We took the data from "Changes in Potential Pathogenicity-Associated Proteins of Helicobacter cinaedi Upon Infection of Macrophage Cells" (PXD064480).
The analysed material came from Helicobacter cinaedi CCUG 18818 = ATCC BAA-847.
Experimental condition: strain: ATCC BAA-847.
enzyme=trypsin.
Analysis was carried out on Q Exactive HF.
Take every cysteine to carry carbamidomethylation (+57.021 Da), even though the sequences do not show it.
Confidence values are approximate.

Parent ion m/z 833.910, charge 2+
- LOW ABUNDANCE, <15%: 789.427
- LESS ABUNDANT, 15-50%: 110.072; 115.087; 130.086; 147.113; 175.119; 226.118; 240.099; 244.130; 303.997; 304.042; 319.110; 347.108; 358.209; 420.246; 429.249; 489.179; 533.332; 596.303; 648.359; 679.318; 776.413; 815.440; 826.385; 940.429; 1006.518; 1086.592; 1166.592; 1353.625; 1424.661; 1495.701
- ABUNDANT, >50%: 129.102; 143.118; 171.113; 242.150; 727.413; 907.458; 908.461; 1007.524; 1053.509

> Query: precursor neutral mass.
1665.805 Da, where the mass equals 2 times (m/z − 1.00728).

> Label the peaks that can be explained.
175.119 [y1 +R] | 679.318 [y5] | 826.385 [y6 +F] | 940.429 [y7 +N] | 1053.509 [y8 +L] | 1166.592 [y9 +I] | 240.099 [b2-H2O] | 596.303 [b5-H2O]

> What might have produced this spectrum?
EQDKILNFFNENR [99%]

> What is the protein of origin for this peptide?
Type II restriction endonuclease (HCBAA847_0473, A0AAI8MLI5), residues 148 to 160.

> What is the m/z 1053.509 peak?
Assignment for m/z 1053.509: y8, i.e. the last 8 residues (LNFFNENR), charge 1+.

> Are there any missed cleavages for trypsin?
After K4; 1 in total.

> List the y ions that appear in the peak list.
y1, y5, y6, y7, y8 and y9.